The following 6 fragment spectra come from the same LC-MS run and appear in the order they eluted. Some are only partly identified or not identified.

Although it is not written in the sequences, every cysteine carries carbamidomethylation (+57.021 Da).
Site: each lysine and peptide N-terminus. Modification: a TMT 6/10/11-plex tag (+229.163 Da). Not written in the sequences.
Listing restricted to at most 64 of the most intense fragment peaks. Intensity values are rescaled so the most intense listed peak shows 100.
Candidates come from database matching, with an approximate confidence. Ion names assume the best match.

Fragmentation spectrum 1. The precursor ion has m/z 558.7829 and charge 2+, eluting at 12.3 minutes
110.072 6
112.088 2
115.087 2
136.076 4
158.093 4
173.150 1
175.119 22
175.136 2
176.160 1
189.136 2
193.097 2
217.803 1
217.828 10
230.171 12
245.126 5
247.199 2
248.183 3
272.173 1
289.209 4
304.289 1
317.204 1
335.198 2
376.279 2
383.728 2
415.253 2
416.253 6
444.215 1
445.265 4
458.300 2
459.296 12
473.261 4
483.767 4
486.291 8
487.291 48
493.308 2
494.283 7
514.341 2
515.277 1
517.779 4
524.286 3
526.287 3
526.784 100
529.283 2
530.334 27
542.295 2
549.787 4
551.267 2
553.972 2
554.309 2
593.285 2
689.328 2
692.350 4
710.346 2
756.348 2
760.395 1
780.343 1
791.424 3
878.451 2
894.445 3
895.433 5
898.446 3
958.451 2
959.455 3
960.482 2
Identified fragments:
m/z 175.119: y1
m/z 524.286: y4
m/z 317.204: b1
m/z 593.285: b3
m/z 756.348: b4
m/z 158.093: y1-NH3
m/z 245.126: y2-NH3
m/z 529.283: b3-CH4SO
m/z 692.350: b4-CH4SO
m/z 878.451: b6-CH4SO
m/z 289.209: a1
m/z 526.784: precursor-CH4SO(2+)
m/z 112.088: Imm-R-NH3
m/z 136.076: Imm-Y
m/z 230.171: tag ion
Call: SM[Oxidation]EYVSR
Confidence: 40%
Precursor neutral mass: 1115.551 Da

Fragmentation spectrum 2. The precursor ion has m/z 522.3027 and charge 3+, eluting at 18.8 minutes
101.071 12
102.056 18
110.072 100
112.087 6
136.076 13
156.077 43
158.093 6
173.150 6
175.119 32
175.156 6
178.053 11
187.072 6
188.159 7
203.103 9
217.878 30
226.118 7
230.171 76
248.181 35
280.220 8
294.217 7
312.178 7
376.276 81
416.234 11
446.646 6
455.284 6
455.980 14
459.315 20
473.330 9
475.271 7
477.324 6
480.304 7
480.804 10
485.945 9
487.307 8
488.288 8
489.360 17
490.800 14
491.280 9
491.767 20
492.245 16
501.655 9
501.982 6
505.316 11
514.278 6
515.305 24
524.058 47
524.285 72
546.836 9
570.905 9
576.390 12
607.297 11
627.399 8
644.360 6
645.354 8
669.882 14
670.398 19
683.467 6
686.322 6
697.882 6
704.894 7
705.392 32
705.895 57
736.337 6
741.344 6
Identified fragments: -
Call: unknown
Precursor neutral mass: 1563.886 Da

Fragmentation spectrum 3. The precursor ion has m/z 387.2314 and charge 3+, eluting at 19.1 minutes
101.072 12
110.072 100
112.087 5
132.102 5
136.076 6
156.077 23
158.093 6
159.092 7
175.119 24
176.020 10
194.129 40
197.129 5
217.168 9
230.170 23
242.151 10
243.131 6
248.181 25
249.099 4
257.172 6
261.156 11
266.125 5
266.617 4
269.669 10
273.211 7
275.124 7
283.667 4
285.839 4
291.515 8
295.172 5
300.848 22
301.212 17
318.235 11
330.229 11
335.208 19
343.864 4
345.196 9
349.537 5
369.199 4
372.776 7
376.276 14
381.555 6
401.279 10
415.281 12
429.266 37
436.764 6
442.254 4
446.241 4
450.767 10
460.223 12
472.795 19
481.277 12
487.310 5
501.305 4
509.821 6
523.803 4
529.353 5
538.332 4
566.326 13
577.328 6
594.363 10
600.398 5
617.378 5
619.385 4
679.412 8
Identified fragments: -
Call: not identified
Precursor neutral mass: 1158.672 Da

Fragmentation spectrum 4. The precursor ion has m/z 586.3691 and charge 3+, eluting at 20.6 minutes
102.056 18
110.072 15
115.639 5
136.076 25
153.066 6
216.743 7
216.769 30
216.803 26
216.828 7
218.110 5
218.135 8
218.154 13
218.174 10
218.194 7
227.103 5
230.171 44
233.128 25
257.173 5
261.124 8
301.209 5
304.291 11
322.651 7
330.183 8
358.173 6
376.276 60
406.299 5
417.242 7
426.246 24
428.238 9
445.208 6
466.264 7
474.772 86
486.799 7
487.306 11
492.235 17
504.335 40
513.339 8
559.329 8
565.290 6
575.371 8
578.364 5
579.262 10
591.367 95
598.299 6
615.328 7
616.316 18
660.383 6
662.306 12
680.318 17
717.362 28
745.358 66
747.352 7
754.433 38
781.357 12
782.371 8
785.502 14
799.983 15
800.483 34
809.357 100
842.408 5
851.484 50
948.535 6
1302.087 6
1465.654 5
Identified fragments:
m/z 376.276: y1
m/z 504.335: y3
m/z 575.371: y4
m/z 785.502: y6
m/z 301.209: b1
m/z 615.328: b4
m/z 486.799: b5(2+)
m/z 487.306: y3-NH3
m/z 598.299: b4-NH3
m/z 102.056: Imm-E
m/z 230.171: tag ion
Call: AQGEKPLAGAK
Confidence: 85%
Molecular formula: C70[13C]12H140N17[15N]3O21
Cleavages seen: 6 of 10
Precursor neutral mass: 1756.085 Da
Stretches of unproven order: Q2-E4, P6-L7, G9-A10
Likely also present: M[Oxidation]DSTEPPYSQK, 3+, precursor 586.30. Ions: b2 492.235, b3 579.262, y3 591.367, b4 680.318, y4 754.433, b5 809.357, y5 851.484, y6 948.535

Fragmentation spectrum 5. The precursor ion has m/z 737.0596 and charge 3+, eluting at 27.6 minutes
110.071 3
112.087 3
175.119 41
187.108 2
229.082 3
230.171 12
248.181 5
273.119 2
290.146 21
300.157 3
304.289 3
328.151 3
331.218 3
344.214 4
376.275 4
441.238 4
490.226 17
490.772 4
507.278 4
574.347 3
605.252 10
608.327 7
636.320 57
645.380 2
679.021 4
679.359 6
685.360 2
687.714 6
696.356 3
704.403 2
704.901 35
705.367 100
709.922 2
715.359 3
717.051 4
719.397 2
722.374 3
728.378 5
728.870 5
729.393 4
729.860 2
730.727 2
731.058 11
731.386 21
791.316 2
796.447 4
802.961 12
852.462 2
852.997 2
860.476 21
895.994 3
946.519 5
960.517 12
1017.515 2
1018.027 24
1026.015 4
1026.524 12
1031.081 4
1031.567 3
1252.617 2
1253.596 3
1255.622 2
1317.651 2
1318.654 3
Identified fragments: -
Call: unidentified
Precursor neutral mass: 2208.157 Da

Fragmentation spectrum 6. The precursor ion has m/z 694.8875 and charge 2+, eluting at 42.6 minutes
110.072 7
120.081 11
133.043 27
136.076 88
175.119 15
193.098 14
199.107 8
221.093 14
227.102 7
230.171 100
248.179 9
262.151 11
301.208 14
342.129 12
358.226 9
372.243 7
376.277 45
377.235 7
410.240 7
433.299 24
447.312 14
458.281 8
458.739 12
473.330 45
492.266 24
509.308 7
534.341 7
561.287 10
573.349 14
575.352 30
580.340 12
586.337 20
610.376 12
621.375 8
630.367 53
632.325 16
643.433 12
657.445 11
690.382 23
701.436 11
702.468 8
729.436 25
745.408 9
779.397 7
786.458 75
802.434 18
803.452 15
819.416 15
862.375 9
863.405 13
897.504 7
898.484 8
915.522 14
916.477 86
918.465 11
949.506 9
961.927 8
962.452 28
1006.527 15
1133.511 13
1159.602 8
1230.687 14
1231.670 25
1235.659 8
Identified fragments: -
Call: unidentified
Precursor neutral mass: 1387.760 Da
A peptide near this m/z would explain some peaks: ETLGVGYGCPEDSLISR, 3+, precursor 694.69. Ions: y1 175.119, y2 262.151, y5 575.352, b4 630.367, y6 690.382, b5 729.436, b6 786.458, y7 819.416, y8 916.477

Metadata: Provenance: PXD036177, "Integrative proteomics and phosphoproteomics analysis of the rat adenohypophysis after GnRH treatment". Origin (species): Rattus norvegicus. Experimental condition: material: adenohypophysis; multiplexed conditions: negative control and GnRH (gonadorelin) treated. Digestion of the proteins employed trypsin. Recorded with HCD fragmentation (instrument: Q Exactive HF).